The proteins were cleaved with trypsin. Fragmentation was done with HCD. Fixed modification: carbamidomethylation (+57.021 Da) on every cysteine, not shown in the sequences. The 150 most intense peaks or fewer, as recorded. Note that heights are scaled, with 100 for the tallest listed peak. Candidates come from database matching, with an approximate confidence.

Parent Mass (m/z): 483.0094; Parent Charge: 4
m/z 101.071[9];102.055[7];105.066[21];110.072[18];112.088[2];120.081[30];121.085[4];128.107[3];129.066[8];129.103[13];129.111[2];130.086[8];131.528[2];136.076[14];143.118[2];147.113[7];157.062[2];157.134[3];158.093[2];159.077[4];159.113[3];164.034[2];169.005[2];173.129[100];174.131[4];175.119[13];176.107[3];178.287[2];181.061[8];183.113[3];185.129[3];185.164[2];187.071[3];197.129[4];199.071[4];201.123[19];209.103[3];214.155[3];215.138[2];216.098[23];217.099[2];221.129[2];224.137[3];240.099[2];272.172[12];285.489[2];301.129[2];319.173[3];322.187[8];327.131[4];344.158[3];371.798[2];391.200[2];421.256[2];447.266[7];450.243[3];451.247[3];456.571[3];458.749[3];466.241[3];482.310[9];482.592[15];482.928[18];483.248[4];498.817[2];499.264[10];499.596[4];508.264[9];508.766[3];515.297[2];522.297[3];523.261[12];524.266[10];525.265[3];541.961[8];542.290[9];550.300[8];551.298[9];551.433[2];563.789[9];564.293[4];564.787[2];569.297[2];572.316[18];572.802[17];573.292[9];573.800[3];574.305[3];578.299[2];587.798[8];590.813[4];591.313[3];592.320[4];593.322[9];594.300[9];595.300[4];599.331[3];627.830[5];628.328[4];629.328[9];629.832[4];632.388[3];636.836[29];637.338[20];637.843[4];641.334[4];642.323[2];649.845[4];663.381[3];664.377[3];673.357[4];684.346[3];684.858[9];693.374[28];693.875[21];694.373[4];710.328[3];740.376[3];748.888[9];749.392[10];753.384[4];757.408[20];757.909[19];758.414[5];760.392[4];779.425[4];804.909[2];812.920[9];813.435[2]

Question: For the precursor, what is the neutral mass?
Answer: 1928.008 Da, where the mass equals 4 times (m/z − 1.00728).

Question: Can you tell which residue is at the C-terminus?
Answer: Lysine, i.e. K.

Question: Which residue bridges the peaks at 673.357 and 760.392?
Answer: The spacing comes out at 87.035. That corresponds to serine (S), residue mass 87.032.

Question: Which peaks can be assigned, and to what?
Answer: a2 at 173.129 | y11++ at 636.836 | y12++ at 693.374 | y12++ M+1 at 693.875 | y11++ M+1 at 637.338 | y13++ at 757.408 | y13++ M+1 at 757.909 | b2 at 201.123 | y10++ at 572.316 | y1-H2O at 129.103 | y13-NH3++ M+1 at 749.392 | Imm-Q at 101.071 | y12-NH3++ at 684.858 | y14-NH3++ at 812.920 | y13-NH3++ at 748.888 | y1-NH3 at 130.086 | y4 at 447.266 | Imm-E at 102.055 | y1 at 147.113 | y13++ M+2 at 758.414 | y11-H2O++ at 627.830 | y11++ M+2 at 637.843 | y12++ M+2 at 694.373 | a2 M+1 at 174.131 | y7 at 760.392 | y11-H2O++ M+1 at 628.328 | y6 at 673.357 | y4++ at 224.137 | y8++ at 458.749 | b2-H2O at 183.113 | y8-NH3++ at 450.243 | int SQQ at 344.158 | y9++ at 515.297 | b15-H2O++ at 804.909 | Imm-R-NH3 at 112.088

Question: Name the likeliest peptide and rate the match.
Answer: SLSQQIENIRSPEGSRK
Confidence: confident

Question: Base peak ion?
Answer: For m/z 173.129, the assignment is a2: the first 2 residues (SL), charge 1+, minus CO.

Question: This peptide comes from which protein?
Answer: Collagen alpha-1(I) chain (COL1A1, P02452, Homo sapiens), residues 1237 to 1253 (other genes whose proteins hold it: 1).

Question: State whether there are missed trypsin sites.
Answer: Number missed: 2, directly after R10 and R16.

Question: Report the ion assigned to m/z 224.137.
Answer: The ion y4++ accounts for m/z 224.137: the last 4 residues (GSRK), charge 2+.